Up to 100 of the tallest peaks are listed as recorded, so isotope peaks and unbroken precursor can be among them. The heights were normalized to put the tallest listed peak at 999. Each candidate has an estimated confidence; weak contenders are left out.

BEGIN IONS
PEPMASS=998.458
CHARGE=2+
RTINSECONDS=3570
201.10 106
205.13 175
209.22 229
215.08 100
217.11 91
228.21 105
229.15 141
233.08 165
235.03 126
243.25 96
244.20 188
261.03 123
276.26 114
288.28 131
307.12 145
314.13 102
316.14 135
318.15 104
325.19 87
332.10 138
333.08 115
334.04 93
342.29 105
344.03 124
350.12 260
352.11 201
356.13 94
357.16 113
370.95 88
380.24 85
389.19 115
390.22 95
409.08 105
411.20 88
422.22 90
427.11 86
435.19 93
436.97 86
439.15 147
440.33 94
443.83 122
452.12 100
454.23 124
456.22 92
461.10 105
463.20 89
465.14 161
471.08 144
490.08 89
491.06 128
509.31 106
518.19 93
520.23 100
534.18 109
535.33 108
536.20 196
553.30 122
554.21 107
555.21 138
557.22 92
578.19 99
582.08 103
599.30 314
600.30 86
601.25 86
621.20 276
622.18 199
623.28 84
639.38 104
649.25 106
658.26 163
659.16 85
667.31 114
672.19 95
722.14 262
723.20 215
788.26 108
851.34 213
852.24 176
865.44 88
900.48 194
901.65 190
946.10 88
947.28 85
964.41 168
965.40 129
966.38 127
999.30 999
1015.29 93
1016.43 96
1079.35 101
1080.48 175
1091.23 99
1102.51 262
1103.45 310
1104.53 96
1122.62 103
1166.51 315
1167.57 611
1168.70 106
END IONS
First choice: GFFSDLYSDLETGEM[+15.9949]IR (99%)
PTMs: oxidation on M15
Chemical formula: C88H130N20O31S
Bond coverage: 11 of 16
Source protein: Uncharacterized EAL-domain containing protein YkuI (ykuI, O35014)
Residues: 363-379
Taxon: Bacillus subtilis
Assignments:
y2+ +IR	288.28
y3+ +M[+15.9949]	435.19
y5+ +GE	621.20
y7+ +ET	851.34
y8+ +L	964.41
y10+ +SD	1166.51
b2+ +GF	205.13
b3+ +F	352.11
b4+ +S	439.15
b5+ +D	554.21
b6+ +L	667.31
b5-H2O+	536.20
b6-H2O+	649.25
a4+	411.20
y8+ iso1	965.40

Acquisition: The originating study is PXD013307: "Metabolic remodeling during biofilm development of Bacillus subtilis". Source organism: Bacillus subtilis subsp. subtilis NCIB 3610 = ATCC 6051 = DSM 10. The sample: strain: NCIB 3610; material: pellicle biofilm cells; time: 32 h. For digestion, trypsin was used. Spectra were acquired by HCD fragmentation. Low-resolution MS/MS; allow 0.5 m/z on fragment masses.